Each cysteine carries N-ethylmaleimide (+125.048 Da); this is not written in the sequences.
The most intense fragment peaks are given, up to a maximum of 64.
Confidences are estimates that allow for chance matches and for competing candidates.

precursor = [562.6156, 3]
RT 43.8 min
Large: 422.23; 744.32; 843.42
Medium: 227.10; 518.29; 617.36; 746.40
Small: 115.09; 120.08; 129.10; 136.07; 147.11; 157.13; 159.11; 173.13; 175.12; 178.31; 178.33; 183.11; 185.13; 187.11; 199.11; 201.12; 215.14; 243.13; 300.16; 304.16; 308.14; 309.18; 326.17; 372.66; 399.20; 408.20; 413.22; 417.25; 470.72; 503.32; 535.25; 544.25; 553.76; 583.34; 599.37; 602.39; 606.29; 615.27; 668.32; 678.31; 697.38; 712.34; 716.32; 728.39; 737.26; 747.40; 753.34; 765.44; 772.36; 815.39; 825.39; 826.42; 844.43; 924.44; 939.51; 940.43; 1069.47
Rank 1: AEREEEVPEVTLER (prob. 0.99)
Modified residues: none; Explained intensity: 77%; Bond coverage: 9 of 13; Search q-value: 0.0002; Precursor neutral mass: 1684.825 Da; Order not fixed by the main ion series: A1-E5
Fragment annotation: 175.12: y1, 304.16: y2, 417.25: y3, 518.29: y4, 617.36: y5, 309.18: y5(2+), 746.40: y6, 422.23: y7(2+), 615.27: b5, 308.14: b5(2+), 744.32: b6, 372.66: b6(2+), 940.43: b8, 470.72: b8(2+), 1069.47: b9, 535.25: b9(2+), 728.39: y6-H2O, 826.42: y7-NH3, 413.22: y7-H2O(2+), 716.32: a6, 843.42: precursor(2+), 173.13: internal VT-CO, 183.11: internal VT-H2O, 199.11: internal PE-CO, 201.12: internal VT, 215.14: internal TL, 227.10: internal PE, 243.13: internal LE, 326.17: internal EVP

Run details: The study covers Yarrowia lipolytica and Rhodotorula toruloides. Experimental condition: strain: IFO0880; material: cells; method: label-free data-dependent acquisition, Orbitrap Fusion Lumos. Protein digestion was performed with trypsin. The technique used to fragment the peptides was HCD.